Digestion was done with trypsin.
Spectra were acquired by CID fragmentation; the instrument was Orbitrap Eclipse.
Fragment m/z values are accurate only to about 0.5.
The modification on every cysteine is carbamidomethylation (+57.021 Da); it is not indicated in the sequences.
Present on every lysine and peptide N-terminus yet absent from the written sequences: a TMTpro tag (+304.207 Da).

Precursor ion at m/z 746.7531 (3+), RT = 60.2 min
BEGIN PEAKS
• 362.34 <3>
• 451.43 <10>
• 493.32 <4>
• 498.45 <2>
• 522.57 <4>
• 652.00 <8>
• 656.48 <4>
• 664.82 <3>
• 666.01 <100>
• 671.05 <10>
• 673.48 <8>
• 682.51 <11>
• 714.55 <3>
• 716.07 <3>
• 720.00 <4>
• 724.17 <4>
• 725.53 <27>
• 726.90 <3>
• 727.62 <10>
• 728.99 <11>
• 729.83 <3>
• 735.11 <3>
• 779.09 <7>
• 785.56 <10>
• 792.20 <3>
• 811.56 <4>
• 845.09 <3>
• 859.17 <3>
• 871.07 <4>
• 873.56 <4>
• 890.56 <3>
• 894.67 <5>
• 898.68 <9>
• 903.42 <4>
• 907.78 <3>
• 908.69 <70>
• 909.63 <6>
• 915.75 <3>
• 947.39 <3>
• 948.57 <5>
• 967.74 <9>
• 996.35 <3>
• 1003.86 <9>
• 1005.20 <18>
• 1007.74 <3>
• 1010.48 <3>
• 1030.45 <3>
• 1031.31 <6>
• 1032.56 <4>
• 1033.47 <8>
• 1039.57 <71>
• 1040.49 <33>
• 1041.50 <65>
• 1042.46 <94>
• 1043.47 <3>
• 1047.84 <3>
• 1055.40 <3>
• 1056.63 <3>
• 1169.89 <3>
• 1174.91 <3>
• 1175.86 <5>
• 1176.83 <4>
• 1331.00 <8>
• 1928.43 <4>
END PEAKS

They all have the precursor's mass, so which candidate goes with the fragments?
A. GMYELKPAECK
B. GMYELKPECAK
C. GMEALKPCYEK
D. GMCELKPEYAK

It's B: GMYELKPECAK.

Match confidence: very high
Peak annotations: b1 at 362.34; y1 at 451.43; b2 at 493.32; y2 at 522.57; b3 at 656.48; b6^2 at 666.01; y6^2 at 671.05; y3 at 682.51; b7^2 at 714.55; y7^2 at 727.62; b8^2 at 779.09; b4 at 785.56; y8^2 at 792.20; y4 at 811.56; b9^2 at 859.17; y9^2 at 873.56; b10^2 at 894.67; b5 at 898.68; y5 at 908.69; y5+i at 909.63; b6 at 1331.00